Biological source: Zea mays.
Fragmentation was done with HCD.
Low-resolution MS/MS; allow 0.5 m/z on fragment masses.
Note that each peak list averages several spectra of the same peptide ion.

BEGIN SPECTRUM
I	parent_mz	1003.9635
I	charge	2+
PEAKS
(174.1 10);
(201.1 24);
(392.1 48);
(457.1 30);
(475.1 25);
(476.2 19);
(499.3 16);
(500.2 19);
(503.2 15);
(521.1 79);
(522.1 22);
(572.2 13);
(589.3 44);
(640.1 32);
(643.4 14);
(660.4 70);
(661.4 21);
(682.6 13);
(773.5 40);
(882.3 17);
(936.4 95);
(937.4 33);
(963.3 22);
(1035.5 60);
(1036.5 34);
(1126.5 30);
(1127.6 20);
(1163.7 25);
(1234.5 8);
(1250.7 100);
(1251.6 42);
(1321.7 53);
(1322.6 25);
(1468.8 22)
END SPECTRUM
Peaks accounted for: 475.1 = y4; 589.3 = y5 +N; 660.4 = y6 +A; 773.5 = y7 +L; 936.4 = y8 +Y; 1035.5 = y9 +V; 1163.7 = y10 +Q; 1250.7 = y11 +S; 1321.7 = y12 +A; 1468.8 = y13 +F; 882.3 = y15^2 +M(ox)M(ox); 392.1 = b3 +EDM(ox); 1234.5 = b10; 572.2 = y5-NH3; 521.1 = b4-H2O; 522.1 = b4-H2O isotope; 937.4 = y8 isotope; 1036.5 = y9 isotope; 1251.6 = y11 isotope; 1322.6 = y12 isotope
ID: EDM(ox)M(ox)FASQVYLANQSLK - confident, 99%
Formula: C86H135N21O30S2
Intensity explained: 75%
Cleavages seen: 12 of 16